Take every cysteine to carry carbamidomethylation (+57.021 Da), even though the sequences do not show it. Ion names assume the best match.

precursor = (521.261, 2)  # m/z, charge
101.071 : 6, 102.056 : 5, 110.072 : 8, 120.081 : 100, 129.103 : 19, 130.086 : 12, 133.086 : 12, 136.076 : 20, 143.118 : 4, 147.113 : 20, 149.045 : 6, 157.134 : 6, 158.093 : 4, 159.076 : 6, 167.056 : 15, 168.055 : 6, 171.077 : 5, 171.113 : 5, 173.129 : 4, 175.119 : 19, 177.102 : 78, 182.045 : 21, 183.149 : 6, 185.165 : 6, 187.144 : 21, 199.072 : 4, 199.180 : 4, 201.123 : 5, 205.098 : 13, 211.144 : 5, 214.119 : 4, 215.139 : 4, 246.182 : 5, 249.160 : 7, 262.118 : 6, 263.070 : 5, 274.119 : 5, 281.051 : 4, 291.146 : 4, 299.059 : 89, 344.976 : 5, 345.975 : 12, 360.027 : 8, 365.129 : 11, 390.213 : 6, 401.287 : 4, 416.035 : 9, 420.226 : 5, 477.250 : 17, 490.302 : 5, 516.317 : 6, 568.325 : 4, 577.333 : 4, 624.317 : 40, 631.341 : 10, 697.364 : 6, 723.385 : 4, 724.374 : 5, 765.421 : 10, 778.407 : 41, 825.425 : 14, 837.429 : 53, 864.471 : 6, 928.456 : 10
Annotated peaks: 120.081 immonium F | 129.103 y(1)-18 | 130.086 y(1)-17 | 147.113 y(1) | 177.102 a(2) | 205.098 b(2) | 214.119 internal GGV | 262.118 b(3) | 365.129 internal FGC | 420.226 y(3) | 477.250 y(4) | 624.317 y(5) | 723.385 y(6) | 837.429 y(8)
Proposed sequence: GFGGVFGCIK
How sure: 99%
Alternatives: -
Modified residues: only the fixed ones
Theoretical neutral mass: 1040.5113 Da
Matched intensity: 44%
Protein match: ADP/ATP translocase (Tb07.5F10.810, Q57UM4)
Order not shown by the fragments: G1-F2, C8-I9

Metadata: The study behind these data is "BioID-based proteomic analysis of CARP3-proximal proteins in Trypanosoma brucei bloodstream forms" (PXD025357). Source species: Trypanosoma brucei. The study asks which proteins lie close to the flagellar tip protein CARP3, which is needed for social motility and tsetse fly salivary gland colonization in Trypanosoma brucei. Conditions of this sample: material: cells; time: bloodstream form. For digestion, trypsin was used. Measurements were performed with Q Exactive as the instrument. These are deconvoluted peaks, so an ion of higher charge, the precursor included, can appear at its 1+ m/z.